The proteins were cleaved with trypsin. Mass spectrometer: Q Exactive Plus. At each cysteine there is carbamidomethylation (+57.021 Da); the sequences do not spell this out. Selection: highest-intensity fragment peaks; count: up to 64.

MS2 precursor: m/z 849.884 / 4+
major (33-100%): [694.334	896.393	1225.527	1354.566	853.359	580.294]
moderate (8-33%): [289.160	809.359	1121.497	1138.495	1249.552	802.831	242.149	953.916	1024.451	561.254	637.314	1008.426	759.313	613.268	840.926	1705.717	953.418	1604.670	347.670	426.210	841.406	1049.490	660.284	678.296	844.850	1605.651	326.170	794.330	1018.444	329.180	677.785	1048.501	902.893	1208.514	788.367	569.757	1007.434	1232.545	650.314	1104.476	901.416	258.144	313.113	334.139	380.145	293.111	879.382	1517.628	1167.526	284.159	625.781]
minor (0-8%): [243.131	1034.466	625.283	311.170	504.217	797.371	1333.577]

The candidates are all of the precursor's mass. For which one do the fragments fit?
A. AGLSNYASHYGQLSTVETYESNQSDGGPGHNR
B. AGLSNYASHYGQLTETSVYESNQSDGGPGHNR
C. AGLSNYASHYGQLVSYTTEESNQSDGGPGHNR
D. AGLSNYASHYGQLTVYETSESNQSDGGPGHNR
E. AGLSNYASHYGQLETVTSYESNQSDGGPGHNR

The answer is E.

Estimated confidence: confident, 99%
Matched peaks:
ion	m/z
b3	242.149
LE internal	243.131
GLS internal	258.144
y2	289.160
YE internal	293.111
b4-H2O	311.170
b4	329.180
y7++	347.670
SYE internal	380.145
y10-NH3++	504.217
b11++	561.254
y11++	569.757
y5	580.294
y12++	613.268
b12++	625.283
b12++ iso1	625.781
y6	637.314
y13++	677.785
y7	694.334
y14++	759.313
y15-NH3++	794.330
y15++	802.831
y8	809.359
y16-NH3++	844.850
y16++	853.359
y9	896.393
b9	901.416
y17++	902.893
y18++	953.418
y18++ iso1	953.916
y10-NH3	1007.434
y10	1024.451
b11-NH3	1104.476
b11	1121.497
y11	1138.495
y12-NH3	1208.514
y12	1225.527
b12-NH3	1232.545
b12	1249.552
y13	1354.566
y14	1517.628
y15	1604.670
y16	1705.717